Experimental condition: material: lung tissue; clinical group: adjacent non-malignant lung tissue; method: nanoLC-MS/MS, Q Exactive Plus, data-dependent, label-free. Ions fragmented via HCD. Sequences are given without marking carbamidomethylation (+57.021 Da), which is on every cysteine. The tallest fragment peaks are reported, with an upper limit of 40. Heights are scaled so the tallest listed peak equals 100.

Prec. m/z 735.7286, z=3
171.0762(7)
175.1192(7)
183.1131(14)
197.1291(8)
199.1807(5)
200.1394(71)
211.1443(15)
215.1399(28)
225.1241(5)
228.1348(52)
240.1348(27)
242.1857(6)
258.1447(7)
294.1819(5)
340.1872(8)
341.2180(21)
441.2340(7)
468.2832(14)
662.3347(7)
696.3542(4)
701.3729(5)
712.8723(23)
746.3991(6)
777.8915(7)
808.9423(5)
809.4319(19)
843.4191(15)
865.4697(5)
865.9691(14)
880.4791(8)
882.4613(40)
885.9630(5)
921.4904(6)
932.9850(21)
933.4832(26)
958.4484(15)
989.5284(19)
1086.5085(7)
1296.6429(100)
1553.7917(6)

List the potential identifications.
NLITPLEKPLQN[+0.9840]FTLCFR - 98%

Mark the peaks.
175.1192 [y1], 197.1291 [internal IT-H2O], 200.1394 [a2], 211.1443 [internal PL], 215.1399 [internal IT], 228.1348 [b2], 240.1348 [internal EK-H2O], 258.1447 [internal EK], 340.1872 [internal PLE], 341.2180 [b3], 441.2340 [internal TPLE], 468.2832 [internal PLEK], 696.3542 [y5], 712.8723 [y11²⁺], 843.4191 [y6], 882.4613 [y14²⁺], 932.9850 [y15²⁺], 933.4832 [y15²⁺ 13C], 958.4484 [y7], 989.5284 [y16²⁺], 1086.5085 [y8], 1296.6429 [y10], 1553.7917 [y12]

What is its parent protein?
Serum amyloid P-component (APCS, P02743), residues 40 to 57.

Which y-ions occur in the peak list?
y1, y5, y6, y7, y8, y10, y11, y12, y14, y15 and y16.